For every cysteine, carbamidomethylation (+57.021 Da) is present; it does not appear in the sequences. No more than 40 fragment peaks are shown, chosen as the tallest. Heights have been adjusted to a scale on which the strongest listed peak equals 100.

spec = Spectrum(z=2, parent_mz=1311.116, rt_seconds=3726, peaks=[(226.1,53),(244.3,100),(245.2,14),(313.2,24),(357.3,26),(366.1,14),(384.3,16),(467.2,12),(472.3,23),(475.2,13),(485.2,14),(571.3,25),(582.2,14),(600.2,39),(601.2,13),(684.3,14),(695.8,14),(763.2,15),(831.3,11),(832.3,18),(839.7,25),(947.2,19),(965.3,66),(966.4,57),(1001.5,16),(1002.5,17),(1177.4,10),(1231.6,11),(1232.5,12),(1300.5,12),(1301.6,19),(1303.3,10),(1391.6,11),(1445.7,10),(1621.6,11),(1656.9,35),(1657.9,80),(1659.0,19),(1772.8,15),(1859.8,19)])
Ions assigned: [(244.3, "y2 +PK"), (357.3, "y3 +I"), (472.3, "y4 +D"), (571.3, "y5 +V"), (684.3, "y6 +I"), (831.3, "y7 +F"), (1001.5, "y9 +GL"), (1231.6, "y11 +DD"), (1656.9, "y15"), (226.1, "b2 +PQ"), (313.2, "b3 +S"), (384.3, "b4 +A"), (485.2, "b5 +T"), (600.2, "b6 +D"), (763.2, "b7 +Y"), (965.3, "b9 +SD"), (1177.4, "b11 +PD"), (1002.5, "y18-H2O++"), (366.1, "b4-H2O"), (467.2, "b5-H2O"), (582.2, "b6-H2O"), (832.3, "b8-H2O"), (947.2, "b9-H2O"), (1772.8, "b17-H2O"), (601.2, "b6 isotope")]
Proposed peptide: PQSATDYSDPDNVDDGLFIVDIPK [0.99]
Theoretical neutral mass: 2620.2181 Da
Bond coverage: 16 of 23
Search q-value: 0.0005
Protein match: Transport and Golgi organization protein 1 homolog (MIA3, Q5JRA6)
Location: 428-451
Taxon: Homo sapiens
Order taken from the database: P1-Q2, S8-D9, P10-D11, N12-V13, G16-L17, P23-K24

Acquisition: Species in the dataset: Homo sapiens and Human coronavirus OC43. The study maps the subcellular location of human proteins by immuno-capture of organelles and subcellular structures from HEK293 cells carrying CRISPR-introduced endogenous tags, followed by mass spectrometry. It also profiles how protein localization changes after infection with coronavirus OC43. A centrifugation-based nuclear/organelle/cytosol fractionation complements the immunoprecipitations. The sample: strain: HEK293; material: cells. Peptides were generated by digestion with trypsin. Note that the data were acquired on Orbitrap Fusion Lumos with HCD fragmentation. Expect fragment mass errors of up to 0.5 m/z.